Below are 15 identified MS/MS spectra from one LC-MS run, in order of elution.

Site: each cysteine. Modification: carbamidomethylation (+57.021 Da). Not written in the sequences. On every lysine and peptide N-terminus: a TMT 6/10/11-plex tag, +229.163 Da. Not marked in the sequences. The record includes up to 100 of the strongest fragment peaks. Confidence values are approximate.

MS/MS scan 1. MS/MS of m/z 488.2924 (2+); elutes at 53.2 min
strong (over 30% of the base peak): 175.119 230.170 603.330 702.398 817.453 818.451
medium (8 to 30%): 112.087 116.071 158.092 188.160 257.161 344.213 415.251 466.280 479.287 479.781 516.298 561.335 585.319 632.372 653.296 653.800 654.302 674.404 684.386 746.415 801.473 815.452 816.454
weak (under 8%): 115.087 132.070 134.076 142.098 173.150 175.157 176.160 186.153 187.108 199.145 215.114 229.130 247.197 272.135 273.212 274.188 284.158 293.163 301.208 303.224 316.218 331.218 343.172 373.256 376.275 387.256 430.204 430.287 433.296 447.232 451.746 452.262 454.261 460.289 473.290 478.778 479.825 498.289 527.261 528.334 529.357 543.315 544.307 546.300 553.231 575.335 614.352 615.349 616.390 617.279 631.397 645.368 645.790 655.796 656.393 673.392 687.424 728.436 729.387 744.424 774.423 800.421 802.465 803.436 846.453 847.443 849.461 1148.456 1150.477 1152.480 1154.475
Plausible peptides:
- NATSVVR - 0.99
Mods: only the fixed ones | Cleavages seen: 6 of 6 | Source protein: Pyruvate kinase (Synpcc7942_0098, Q31S39) | Neutral mass: 974.570 Da
Assignments: [(175.12, "y1"), (230.17, "cleaved tag"), (603.33, "b4"), (702.40, "b5"), (158.09, "y1-NH3"), (257.16, "y2-NH3"), (479.29, "parent-H2O²⁺"), (674.40, "a5"), (632.37, "y6"), (516.30, "b3"), (801.47, "b6"), (344.21, "b1"), (585.32, "b4-H2O"), (684.39, "b5-H2O"), (479.78, "parent-NH3²⁺"), (112.09, "Imm-R-NH3"), (415.25, "b2"), (561.34, "y5"), (316.22, "a1"), (460.29, "y4"), (498.29, "b3-H2O"), (615.35, "y6-NH3"), (387.26, "a2"), (544.31, "y5-NH3"), (575.34, "a4"), (802.47, "b6 13C"), (274.19, "y2"), (373.26, "y3"), (187.11, "internal-SV"), (199.15, "internal-VV")]

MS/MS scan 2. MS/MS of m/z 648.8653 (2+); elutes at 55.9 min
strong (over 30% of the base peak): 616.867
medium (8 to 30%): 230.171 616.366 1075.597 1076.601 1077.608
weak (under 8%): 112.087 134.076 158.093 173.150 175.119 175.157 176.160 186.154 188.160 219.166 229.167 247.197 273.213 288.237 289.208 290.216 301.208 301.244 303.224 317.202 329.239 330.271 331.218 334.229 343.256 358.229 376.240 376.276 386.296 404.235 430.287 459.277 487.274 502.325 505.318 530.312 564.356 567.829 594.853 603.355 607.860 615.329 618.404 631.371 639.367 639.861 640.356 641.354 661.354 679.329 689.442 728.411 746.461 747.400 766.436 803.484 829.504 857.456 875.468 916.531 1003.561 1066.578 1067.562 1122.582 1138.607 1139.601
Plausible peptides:
- SSM(+15.99)GAIEK - 0.90
Mods: oxidation on M3 | Cleavages seen: 7 of 7 | Source protein: Ribosome-recycling factor (frr, Q31QY0) | Neutral mass: 1295.716 Da
Assignments: [(616.87, "parent-CH4SO²⁺"), (230.17, "cleaved tag"), (376.28, "y1"), (376.24, "a2"), (317.20, "b1"), (746.46, "y5"), (505.32, "y2"), (289.21, "a1"), (640.36, "parent-NH3²⁺"), (857.46, "b7-CH4SO"), (916.53, "y7-CH4SO"), (404.24, "b2"), (639.86, "parent-H2O²⁺"), (618.40, "y3"), (615.33, "b5-CH4SO"), (728.41, "b6-CH4SO"), (689.44, "y4"), (829.50, "y6-CH4SO"), (290.22, "a1 13C"), (679.33, "b5"), (487.27, "b3-CH4SO")]

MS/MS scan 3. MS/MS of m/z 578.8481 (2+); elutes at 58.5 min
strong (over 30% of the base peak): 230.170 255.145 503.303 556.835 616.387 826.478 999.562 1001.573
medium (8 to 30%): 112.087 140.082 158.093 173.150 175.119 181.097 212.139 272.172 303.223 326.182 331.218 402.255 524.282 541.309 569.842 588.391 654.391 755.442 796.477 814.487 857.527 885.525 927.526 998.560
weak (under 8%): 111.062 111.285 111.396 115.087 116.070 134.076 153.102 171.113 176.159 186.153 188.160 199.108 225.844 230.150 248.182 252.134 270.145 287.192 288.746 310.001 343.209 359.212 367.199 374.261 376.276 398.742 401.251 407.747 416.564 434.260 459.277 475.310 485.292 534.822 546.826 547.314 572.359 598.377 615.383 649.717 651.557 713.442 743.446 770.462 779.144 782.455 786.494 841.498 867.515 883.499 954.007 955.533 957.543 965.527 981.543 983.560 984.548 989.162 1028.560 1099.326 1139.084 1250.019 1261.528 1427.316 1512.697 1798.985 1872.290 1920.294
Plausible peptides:
- TATLPTAPR - 0.99
Mods: only the fixed ones | Cleavages seen: 8 of 8 | Source protein: Mg-protoporphyrin IX chelatase (Synpcc7942_0583, Q31QQ4) | Neutral mass: 1155.682 Da
Assignments: [(616.39, "b4"), (255.15, "y2-NH3"), (230.17, "cleaved tag"), (503.30, "b3"), (826.48, "y8"), (541.31, "y5"), (814.49, "b6"), (885.53, "b7"), (272.17, "y2"), (331.22, "b1"), (569.84, "parent-H2O²⁺"), (175.12, "y1"), (755.44, "y7"), (402.26, "b2"), (326.18, "y3-NH3"), (524.28, "y5-NH3"), (181.10, "internal-PT-H2O"), (654.39, "y6"), (588.39, "a4"), (112.09, "Imm-R-NH3"), (796.48, "b6-H2O"), (158.09, "y1-NH3"), (303.22, "a1"), (857.53, "a7"), (598.38, "b4-H2O"), (199.11, "internal-PT"), (252.13, "internal-PTA-H2O"), (867.52, "b7-H2O"), (786.49, "a6"), (343.21, "y3"), (485.29, "b3-H2O"), (270.15, "internal-PTA"), (374.26, "a2"), (713.44, "b5"), (171.11, "internal-PT-CO"), (367.20, "internal-PTAP"), (475.31, "a3")]

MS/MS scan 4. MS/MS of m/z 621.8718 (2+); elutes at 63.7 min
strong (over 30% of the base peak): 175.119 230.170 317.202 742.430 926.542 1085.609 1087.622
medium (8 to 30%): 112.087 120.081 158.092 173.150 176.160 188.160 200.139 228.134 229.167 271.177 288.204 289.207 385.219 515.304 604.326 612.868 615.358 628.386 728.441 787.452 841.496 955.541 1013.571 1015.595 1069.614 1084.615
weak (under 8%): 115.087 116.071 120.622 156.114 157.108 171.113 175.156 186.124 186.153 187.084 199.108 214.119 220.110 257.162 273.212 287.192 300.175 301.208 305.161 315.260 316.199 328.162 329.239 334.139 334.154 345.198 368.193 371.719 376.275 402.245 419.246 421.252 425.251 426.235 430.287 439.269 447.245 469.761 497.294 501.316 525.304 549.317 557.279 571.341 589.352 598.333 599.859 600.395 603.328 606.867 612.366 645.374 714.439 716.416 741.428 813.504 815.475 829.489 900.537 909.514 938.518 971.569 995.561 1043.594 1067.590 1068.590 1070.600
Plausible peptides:
- SPTINVNIR - 0.99
Mods: only the fixed ones | Cleavages seen: 8 of 8 | Source protein: Ycf34 (Synpcc7942_1460, Q31N79) | Neutral mass: 1241.729 Da
Assignments: [(230.17, "cleaved tag"), (175.12, "y1"), (926.54, "y8"), (317.20, "b1"), (742.43, "b5"), (289.21, "a1"), (612.87, "parent-H2O²⁺"), (955.54, "b7"), (515.30, "b3"), (628.39, "b4"), (728.44, "y6"), (841.50, "b6"), (112.09, "Imm-R-NH3"), (271.18, "y2-NH3"), (385.22, "y3-NH3"), (288.20, "y2"), (615.36, "y5"), (200.14, "internal-IN-CO"), (158.09, "y1-NH3"), (228.13, "internal-IN"), (829.49, "y7"), (214.12, "internal-NV"), (600.40, "a4"), (909.51, "y8-NH3"), (402.25, "y3"), (525.30, "internal-PTINV"), (171.11, "internal-PT-CO"), (426.24, "internal-PTIN"), (199.11, "internal-PT"), (501.32, "y4"), (497.29, "b3-H2O"), (186.12, "internal-NV-CO"), (813.50, "a6"), (714.44, "a5"), (157.11, "y1-H2O"), (598.33, "y5-NH3"), (328.16, "internal-NVN"), (938.52, "b7-NH3")]

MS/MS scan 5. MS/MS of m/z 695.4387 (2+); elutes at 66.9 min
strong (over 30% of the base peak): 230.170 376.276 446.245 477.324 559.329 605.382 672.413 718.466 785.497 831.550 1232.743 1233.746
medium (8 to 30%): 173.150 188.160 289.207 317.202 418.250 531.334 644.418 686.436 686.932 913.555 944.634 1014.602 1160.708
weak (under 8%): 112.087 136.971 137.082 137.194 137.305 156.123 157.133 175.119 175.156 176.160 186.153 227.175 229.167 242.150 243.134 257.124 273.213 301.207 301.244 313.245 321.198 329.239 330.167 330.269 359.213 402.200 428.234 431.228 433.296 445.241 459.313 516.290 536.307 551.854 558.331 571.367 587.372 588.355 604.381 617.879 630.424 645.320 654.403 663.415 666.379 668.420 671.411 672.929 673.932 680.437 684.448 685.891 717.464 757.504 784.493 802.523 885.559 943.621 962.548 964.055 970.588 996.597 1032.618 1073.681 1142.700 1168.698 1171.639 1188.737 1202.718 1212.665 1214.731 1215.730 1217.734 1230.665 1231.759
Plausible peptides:
- SEIILQTK - 0.99
Mods: only the fixed ones | Cleavages seen: 7 of 7 | Source protein: NADP-dependent oxidoreductase domain-containing protein (Synpcc7942_1747, Q31ME2) | Neutral mass: 1388.863 Da
Assignments: [(230.17, "cleaved tag"), (446.25, "b2"), (559.33, "b3"), (672.41, "b4"), (718.47, "y4"), (605.38, "y3"), (785.50, "b5"), (477.32, "y2"), (831.55, "y5"), (376.28, "y1"), (913.56, "b6"), (317.20, "b1"), (531.33, "a3"), (686.93, "parent-NH3²⁺"), (944.63, "y6"), (418.25, "a2"), (686.44, "parent-H2O²⁺"), (289.21, "a1"), (1014.60, "b7"), (644.42, "a4"), (1073.68, "y7"), (588.36, "y3-NH3"), (885.56, "a6"), (757.50, "a5"), (428.23, "b2-H2O"), (243.13, "internal-EI"), (227.18, "internal-II"), (587.37, "y3-H2O"), (459.31, "y2-H2O"), (242.15, "internal-LQ"), (654.40, "b4-H2O"), (996.60, "b7-H2O")]

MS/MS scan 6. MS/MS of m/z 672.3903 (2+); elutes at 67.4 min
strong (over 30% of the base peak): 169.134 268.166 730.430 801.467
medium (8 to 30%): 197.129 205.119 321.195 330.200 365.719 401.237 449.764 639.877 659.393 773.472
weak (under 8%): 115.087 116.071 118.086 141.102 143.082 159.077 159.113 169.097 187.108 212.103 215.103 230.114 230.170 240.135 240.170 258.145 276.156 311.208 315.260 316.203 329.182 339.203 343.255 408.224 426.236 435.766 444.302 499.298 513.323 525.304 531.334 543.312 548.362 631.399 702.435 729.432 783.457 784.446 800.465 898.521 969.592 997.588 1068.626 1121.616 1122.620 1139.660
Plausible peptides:
- LTSQAAPVAASV - 0.99
Mods: only the fixed ones | Cleavages seen: 11 of 11 | Neutral mass: 1342.766 Da
Assignments: [(801.47, "b6"), (730.43, "b5"), (268.17, "internal-APV"), (169.13, "internal-PV-CO"), (659.39, "b4"), (197.13, "internal-PV"), (205.12, "y2"), (773.47, "a6"), (339.20, "internal-AAPV"), (997.59, "b8"), (702.44, "a5"), (230.17, "cleaved tag"), (187.11, "y2-H2O"), (343.26, "b1"), (159.08, "internal-AS"), (118.09, "y1"), (531.33, "b3"), (444.30, "b2"), (258.15, "y3-H2O"), (1068.63, "b9"), (143.08, "internal-AA"), (329.18, "y4-H2O"), (230.11, "internal-AAS"), (631.40, "a4"), (169.10, "internal-AP"), (969.59, "a8"), (898.52, "b7"), (543.31, "y6"), (513.32, "b3-H2O"), (115.09, "internal-AA-CO"), (276.16, "y3"), (315.26, "a1"), (783.46, "b6-H2O"), (426.24, "internal-PVAAS"), (141.10, "internal-AP-CO"), (784.45, "b6-NH3"), (240.14, "internal-AAP"), (525.30, "y6-H2O"), (1139.66, "b10"), (212.10, "internal-AAS-H2O")]

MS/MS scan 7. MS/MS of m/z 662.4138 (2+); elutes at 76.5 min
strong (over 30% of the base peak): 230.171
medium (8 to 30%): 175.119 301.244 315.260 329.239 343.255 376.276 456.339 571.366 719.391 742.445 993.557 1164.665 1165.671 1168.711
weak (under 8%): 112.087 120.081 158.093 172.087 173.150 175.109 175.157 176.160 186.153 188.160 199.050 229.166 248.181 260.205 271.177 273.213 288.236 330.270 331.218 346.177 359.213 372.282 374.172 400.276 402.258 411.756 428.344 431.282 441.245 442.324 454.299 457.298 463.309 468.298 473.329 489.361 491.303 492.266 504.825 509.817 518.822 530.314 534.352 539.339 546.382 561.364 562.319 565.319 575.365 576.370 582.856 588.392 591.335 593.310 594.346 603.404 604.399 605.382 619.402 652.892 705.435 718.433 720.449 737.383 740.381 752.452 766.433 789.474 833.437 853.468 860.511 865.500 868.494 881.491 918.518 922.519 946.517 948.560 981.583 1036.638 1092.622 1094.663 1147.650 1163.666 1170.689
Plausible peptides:
- ILYTIDK - 0.90
Mods: only the fixed ones | Cleavages seen: 6 of 6 | Neutral mass: 1322.813 Da
Assignments: [(230.17, "cleaved tag"), (376.28, "y1"), (343.26, "b1"), (315.26, "a1"), (456.34, "b2"), (981.58, "y6"), (868.49, "y5"), (705.44, "y4"), (948.56, "b6"), (720.45, "b4"), (491.30, "y2"), (619.40, "b3"), (428.34, "a2")]
Probable second peptide in the scan: VAGFDNIK [z=2] - b2 400.28, b3 457.30, y2 489.36, y3 603.40, y4 718.43, b5 719.39, b6 833.44, y5 865.50, y6 922.52, b7 946.52, y7 993.56

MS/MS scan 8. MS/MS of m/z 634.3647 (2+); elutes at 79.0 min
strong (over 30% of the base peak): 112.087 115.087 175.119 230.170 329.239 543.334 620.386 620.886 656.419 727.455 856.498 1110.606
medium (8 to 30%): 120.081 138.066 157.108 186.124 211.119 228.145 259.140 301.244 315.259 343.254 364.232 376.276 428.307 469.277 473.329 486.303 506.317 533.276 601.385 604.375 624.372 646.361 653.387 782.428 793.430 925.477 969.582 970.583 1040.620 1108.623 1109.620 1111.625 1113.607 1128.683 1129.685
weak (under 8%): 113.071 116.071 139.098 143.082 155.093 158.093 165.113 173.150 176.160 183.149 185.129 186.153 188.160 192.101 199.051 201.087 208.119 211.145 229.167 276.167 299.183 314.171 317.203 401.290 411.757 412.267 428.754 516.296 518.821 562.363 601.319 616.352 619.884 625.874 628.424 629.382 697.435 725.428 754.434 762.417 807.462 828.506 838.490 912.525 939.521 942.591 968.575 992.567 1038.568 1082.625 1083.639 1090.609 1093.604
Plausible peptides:
- LYFEPLTR - 0.90
Mods: only the fixed ones | Cleavages seen: 6 of 7 | Source protein: Carbamoyl phosphate synthase large chain (carB, Q31QC6) | Neutral mass: 1266.715 Da
Assignments: [(230.17, "cleaved tag"), (112.09, "Imm-R-NH3"), (175.12, "y1"), (486.30, "y4"), (157.11, "y1-H2O"), (782.43, "b4"), (343.25, "b1"), (925.48, "y7"), (506.32, "b2"), (120.08, "Imm-F"), (315.26, "a1"), (653.39, "b3"), (469.28, "y4-NH3"), (259.14, "y2-NH3"), (762.42, "y6"), (754.43, "a4"), (158.09, "y1-NH3"), (1093.60, "b7"), (276.17, "y2"), (992.57, "b6")]

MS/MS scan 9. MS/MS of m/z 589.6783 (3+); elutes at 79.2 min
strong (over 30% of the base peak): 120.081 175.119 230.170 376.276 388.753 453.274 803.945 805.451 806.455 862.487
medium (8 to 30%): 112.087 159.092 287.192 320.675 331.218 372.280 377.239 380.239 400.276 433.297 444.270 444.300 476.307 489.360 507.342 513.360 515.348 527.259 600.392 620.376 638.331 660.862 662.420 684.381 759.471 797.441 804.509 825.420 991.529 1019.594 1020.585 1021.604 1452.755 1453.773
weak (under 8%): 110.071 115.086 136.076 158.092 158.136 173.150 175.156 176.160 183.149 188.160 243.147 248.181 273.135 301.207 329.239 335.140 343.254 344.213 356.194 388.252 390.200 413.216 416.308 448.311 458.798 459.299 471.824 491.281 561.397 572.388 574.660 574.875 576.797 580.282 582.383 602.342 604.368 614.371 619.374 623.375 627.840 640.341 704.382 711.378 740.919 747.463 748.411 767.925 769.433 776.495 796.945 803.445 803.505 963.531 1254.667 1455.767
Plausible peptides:
- GLLSFDEPFKR - 0.99
Mods: only the fixed ones | Cleavages seen: 8 of 10 | Neutral mass: 1766.013 Da
Assignments: [(230.17, "cleaved tag"), (453.27, "y5²⁺"), (388.75, "y4²⁺"), (862.49, "b6"), (175.12, "y1"), (120.08, "Imm-F"), (600.39, "b4"), (400.28, "b2"), (513.36, "b3"), (991.53, "b7"), (759.47, "y4-NH3"), (444.27, "y5-H2O²⁺"), (287.19, "b1"), (380.24, "y4-NH3²⁺"), (662.42, "y3-NH3"), (112.09, "Imm-R-NH3"), (372.28, "a2"), (684.38, "y9²⁺"), (515.35, "y2-NH3"), (776.50, "y4"), (1254.67, "y8"), (627.84, "y8²⁺"), (740.92, "y10²⁺"), (582.38, "b4-H2O"), (747.46, "b5"), (158.09, "y1-NH3"), (572.39, "a4"), (963.53, "a7")]

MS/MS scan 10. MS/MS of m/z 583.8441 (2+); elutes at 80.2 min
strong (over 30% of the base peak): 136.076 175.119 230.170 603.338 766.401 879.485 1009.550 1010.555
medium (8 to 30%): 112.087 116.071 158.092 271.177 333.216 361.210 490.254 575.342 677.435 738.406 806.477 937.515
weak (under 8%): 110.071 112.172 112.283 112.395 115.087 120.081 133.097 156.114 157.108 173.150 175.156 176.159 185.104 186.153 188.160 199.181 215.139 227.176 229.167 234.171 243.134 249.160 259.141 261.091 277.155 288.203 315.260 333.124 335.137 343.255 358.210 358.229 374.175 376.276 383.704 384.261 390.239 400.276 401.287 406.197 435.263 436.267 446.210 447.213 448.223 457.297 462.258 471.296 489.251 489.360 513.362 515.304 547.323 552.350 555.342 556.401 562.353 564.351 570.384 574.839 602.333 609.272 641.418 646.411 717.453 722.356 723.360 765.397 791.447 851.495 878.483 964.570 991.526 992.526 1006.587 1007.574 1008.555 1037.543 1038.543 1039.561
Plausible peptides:
- MELYLIR - 0.99
Mods: only the fixed ones | Cleavages seen: 6 of 6 | Source protein: Phosphohistidine phosphatase, SixA (Synpcc7942_0613, Q31QM4) | Neutral mass: 1165.674 Da
Assignments: [(175.12, "y1"), (766.40, "b4"), (230.17, "cleaved tag"), (603.34, "b3"), (136.08, "Imm-Y"), (879.49, "b5"), (490.25, "b2"), (271.18, "y2-NH3"), (677.44, "y5"), (158.09, "y1-NH3"), (806.48, "y6"), (361.21, "b1"), (112.09, "Imm-R-NH3"), (738.41, "a4"), (333.22, "a1"), (277.16, "internal-LY"), (564.35, "y4"), (199.18, "internal-LI-CO"), (384.26, "y3-NH3"), (462.26, "a2"), (401.29, "y3"), (288.20, "y2"), (227.18, "internal-LI"), (406.20, "internal-ELY"), (851.50, "a5"), (390.24, "internal-LYL"), (249.16, "internal-LY-CO"), (574.84, "parent-H2O²⁺"), (243.13, "internal-EL"), (157.11, "y1-H2O"), (547.32, "y4-NH3"), (215.14, "internal-EL-CO")]

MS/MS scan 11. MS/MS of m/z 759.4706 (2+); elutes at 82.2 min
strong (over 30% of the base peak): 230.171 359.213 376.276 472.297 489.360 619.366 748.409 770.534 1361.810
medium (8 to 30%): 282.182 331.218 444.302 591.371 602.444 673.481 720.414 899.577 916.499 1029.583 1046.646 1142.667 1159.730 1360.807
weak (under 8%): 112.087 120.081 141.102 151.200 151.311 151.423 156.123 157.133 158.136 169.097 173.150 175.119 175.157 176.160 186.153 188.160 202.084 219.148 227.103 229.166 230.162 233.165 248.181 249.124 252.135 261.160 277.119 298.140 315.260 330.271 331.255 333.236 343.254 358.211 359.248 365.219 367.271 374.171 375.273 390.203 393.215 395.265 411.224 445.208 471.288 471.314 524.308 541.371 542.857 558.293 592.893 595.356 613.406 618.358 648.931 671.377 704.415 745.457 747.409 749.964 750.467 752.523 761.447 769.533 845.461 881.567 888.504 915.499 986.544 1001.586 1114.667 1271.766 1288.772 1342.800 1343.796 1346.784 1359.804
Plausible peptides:
- ELFEPALIK - 0.99
Mods: only the fixed ones | Cleavages seen: 8 of 8 | Source protein: Dipeptide epimerase (Synpcc7942_2373, Q31KL6) | Neutral mass: 1516.927 Da
Assignments: [(770.53, "y5"), (230.17, "cleaved tag"), (748.41, "b4"), (359.21, "b1"), (376.28, "y1"), (472.30, "b2"), (619.37, "b3"), (489.36, "y2"), (331.22, "a1"), (720.41, "a4"), (916.50, "b6"), (1029.58, "b7"), (899.58, "y6"), (602.44, "y3"), (1046.65, "y7"), (444.30, "a2"), (591.37, "a3"), (1142.67, "b8"), (282.18, "internal-PAL"), (1159.73, "y8"), (673.48, "y4"), (169.10, "internal-PA"), (750.47, "parent-H2O²⁺"), (845.46, "b5"), (1001.59, "a7"), (888.50, "a6"), (881.57, "y6-H2O"), (120.08, "Imm-F"), (395.27, "internal-PALI"), (261.16, "internal-LF"), (233.17, "internal-LF-CO"), (390.20, "internal-LFE"), (141.10, "internal-PA-CO"), (411.22, "internal-EPAL"), (277.12, "internal-FE"), (298.14, "internal-EPA"), (1114.67, "a8"), (445.21, "internal-FEPA"), (374.17, "internal-FEP"), (359.25, "y1-NH3"), (227.10, "internal-EP"), (249.12, "internal-FE-CO")]

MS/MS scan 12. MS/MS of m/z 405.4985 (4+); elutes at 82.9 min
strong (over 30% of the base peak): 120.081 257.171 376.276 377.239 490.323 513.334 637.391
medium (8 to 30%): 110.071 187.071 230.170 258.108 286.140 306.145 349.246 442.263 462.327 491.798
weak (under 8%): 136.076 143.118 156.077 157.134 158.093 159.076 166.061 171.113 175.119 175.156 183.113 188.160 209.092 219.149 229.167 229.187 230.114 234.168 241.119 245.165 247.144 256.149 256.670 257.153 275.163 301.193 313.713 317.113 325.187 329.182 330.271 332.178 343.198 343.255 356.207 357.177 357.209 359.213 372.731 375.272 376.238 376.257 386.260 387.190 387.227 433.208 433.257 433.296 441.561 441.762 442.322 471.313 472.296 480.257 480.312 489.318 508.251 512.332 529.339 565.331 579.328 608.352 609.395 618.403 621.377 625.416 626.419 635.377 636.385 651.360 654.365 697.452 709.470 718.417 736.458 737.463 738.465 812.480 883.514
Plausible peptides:
- FLFVADAIHK - 0.99
Mods: only the fixed ones | Cleavages seen: 9 of 9 | Source protein: Ribulose bisphosphate carboxylase large chain (cbbL, Q31NB3) | Neutral mass: 1617.965 Da
Assignments: [(120.08, "Imm-F"), (490.32, "b2"), (377.24, "b1"), (513.33, "y2"), (257.17, "y2²⁺"), (376.28, "y1"), (637.39, "b3"), (230.17, "cleaved tag"), (442.26, "y6²⁺"), (258.11, "internal-ADA"), (110.07, "Imm-H"), (187.07, "internal-AD"), (349.25, "a1"), (286.14, "internal-VAD"), (462.33, "a2"), (491.80, "y7²⁺"), (313.71, "y3²⁺"), (626.42, "y3"), (609.40, "a3"), (357.18, "internal-VADA"), (219.15, "internal-FV-CO"), (159.08, "internal-AD-CO"), (143.12, "internal-VA-CO"), (171.11, "internal-VA"), (736.46, "b4"), (433.26, "y6-H2O²⁺"), (812.48, "y5"), (697.45, "y4"), (247.14, "internal-FV"), (565.33, "y8²⁺"), (433.21, "internal-FVAD"), (883.51, "y6")]

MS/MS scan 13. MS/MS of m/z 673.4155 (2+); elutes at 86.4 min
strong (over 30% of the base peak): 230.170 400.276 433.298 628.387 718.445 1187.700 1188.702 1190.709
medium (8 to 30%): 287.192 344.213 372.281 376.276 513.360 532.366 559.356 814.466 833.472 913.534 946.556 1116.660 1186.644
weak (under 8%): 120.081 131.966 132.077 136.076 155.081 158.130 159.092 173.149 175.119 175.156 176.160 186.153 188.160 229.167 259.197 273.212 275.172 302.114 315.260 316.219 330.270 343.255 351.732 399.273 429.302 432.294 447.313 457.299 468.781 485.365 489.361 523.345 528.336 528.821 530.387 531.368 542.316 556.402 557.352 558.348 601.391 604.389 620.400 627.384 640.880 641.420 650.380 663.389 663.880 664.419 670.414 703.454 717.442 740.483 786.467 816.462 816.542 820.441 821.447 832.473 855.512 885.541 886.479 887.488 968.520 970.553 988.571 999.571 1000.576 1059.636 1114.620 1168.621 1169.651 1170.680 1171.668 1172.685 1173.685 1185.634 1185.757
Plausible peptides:
- GLLDWVGK - 0.99
Mods: only the fixed ones | Cleavages seen: 7 of 7 | Source protein: Nitrogen assimilation regulatory protein (Synpcc7942_1527, Q31N12) | Neutral mass: 1344.816 Da
Assignments: [(230.17, "cleaved tag"), (628.39, "b4"), (718.45, "y4"), (433.30, "y2"), (400.28, "b2"), (376.28, "y1"), (372.28, "a2"), (833.47, "y5"), (287.19, "b1"), (532.37, "y3"), (814.47, "b5"), (913.53, "b6"), (513.36, "b3"), (946.56, "y6"), (485.37, "a3"), (786.47, "a5"), (159.09, "Imm-W"), (1059.64, "y7"), (970.55, "b7"), (259.20, "a1"), (885.54, "a6"), (302.11, "internal-DW")]
Probable second peptide in the scan: NITDFFK [z=2] - b2 457.30, y2 523.35, b3 558.35, y3 670.41, b5 820.44, y5 886.48, y6 999.57

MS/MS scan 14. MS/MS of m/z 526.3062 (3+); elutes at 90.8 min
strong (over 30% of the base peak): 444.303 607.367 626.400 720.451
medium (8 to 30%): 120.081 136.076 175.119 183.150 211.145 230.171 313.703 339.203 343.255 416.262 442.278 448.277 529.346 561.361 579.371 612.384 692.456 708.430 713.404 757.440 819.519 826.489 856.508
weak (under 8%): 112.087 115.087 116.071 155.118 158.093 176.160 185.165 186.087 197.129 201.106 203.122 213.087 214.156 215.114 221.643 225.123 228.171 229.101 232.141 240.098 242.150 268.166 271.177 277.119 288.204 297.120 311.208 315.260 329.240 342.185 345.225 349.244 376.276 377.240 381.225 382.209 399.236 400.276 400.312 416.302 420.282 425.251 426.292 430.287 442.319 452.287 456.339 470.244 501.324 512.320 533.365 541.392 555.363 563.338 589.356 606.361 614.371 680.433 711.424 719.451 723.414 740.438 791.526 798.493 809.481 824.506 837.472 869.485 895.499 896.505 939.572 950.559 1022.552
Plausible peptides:
- FALFEQGLPLGR - 0.99
Mods: only the fixed ones | Cleavages seen: 11 of 11 | Source protein: ATP-binding protein (Synpcc7942_2550, Q31K39) | Neutral mass: 1575.897 Da
Assignments: [(120.08, "Imm-F"), (230.17, "cleaved tag"), (175.12, "y1"), (442.28, "y4"), (561.36, "b3"), (448.28, "b2"), (612.38, "y6"), (708.43, "b4"), (158.09, "y1-NH3"), (837.47, "b5"), (221.64, "y4²⁺"), (425.25, "y4-NH3"), (377.24, "b1"), (740.44, "y7"), (345.23, "y3"), (533.37, "a3"), (232.14, "y2"), (723.41, "y7-NH3"), (555.36, "y5"), (112.09, "Imm-R-NH3"), (1022.55, "b7"), (420.28, "a2"), (869.49, "y8"), (809.48, "a5"), (215.11, "y2-NH3"), (680.43, "a4"), (349.24, "a1")]
Probable second peptide in the scan: ITYLVMPIQLR [z=3] - y2 288.20, y3 416.26, b2 444.30, y4 529.35, b3 607.37, y5 626.40, b4 720.45, y6 757.44, b5 819.52, y7 856.51, b6 950.56

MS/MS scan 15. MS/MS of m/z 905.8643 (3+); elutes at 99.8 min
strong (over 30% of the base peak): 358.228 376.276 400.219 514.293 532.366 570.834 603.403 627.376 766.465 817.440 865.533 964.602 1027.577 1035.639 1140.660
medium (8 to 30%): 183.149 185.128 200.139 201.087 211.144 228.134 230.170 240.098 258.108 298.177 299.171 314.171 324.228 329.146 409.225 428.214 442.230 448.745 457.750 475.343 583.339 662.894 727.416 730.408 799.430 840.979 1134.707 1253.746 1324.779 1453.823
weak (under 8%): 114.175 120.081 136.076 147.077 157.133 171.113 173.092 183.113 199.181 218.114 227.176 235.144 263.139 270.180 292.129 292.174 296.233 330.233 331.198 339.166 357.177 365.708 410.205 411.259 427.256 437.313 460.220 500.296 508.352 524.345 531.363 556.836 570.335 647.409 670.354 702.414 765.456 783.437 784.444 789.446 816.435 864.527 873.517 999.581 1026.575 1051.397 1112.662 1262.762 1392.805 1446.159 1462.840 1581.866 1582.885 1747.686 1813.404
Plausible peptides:
- QPQFSPLILAEQVAVVYAGVK - 0.99
Mods: only the fixed ones | Cleavages seen: 18 of 20 | Neutral mass: 2714.571 Da
Assignments: [(532.37, "y3"), (1027.58, "b7"), (766.47, "y5"), (817.44, "b5"), (865.53, "y6"), (603.40, "y4"), (1140.66, "b8"), (376.28, "y1"), (1035.64, "y8"), (964.60, "y7"), (358.23, "b1"), (730.41, "b4"), (1253.75, "b9"), (230.17, "cleaved tag"), (799.43, "b5-H2O"), (258.11, "internal-EQ"), (475.34, "y2"), (1453.82, "b11"), (329.15, "internal-AEQ"), (583.34, "b3"), (201.09, "internal-AE"), (314.17, "internal-LAE"), (1324.78, "b10"), (211.14, "internal-PL"), (442.23, "internal-LAEQ"), (1134.71, "y9"), (185.13, "internal-LA"), (428.21, "internal-AEQV"), (324.23, "internal-PLI"), (228.13, "internal-QV"), (240.10, "internal-EQ-H2O"), (183.15, "internal-PL-CO"), (299.17, "internal-QVA"), (200.14, "internal-QV-CO"), (298.18, "internal-SPL"), (171.11, "internal-VA"), (270.18, "internal-VAV"), (999.58, "a7"), (1112.66, "a8"), (136.08, "Imm-Y"), (120.08, "Imm-F"), (357.18, "internal-EQV"), (1262.76, "y10"), (173.09, "internal-AE-CO"), (437.31, "internal-PLIL"), (460.22, "internal-PQFS"), (227.18, "internal-LI"), (702.41, "a4"), (1462.84, "y12"), (339.17, "internal-EQV-H2O"), (157.13, "internal-LA-CO"), (508.35, "internal-PLILA"), (789.45, "a5"), (670.35, "internal-PQFSPL"), (330.23, "a1"), (235.14, "internal-VY-CO"), (411.26, "internal-SPLI"), (263.14, "internal-VY"), (292.13, "internal-YAG"), (199.18, "internal-LI-CO"), (427.26, "internal-ILAE")]

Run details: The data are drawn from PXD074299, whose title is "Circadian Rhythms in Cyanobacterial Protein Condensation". The specimen is from Synechococcus elongatus PCC 7942 = FACHB-805. Recorded for this sample: strain: PCC 7942; time: dusk; extract: insoluble pellet fraction. The digestion used trypsin. The spectra come from Orbitrap Fusion Lumos, and fragmentation was by HCD.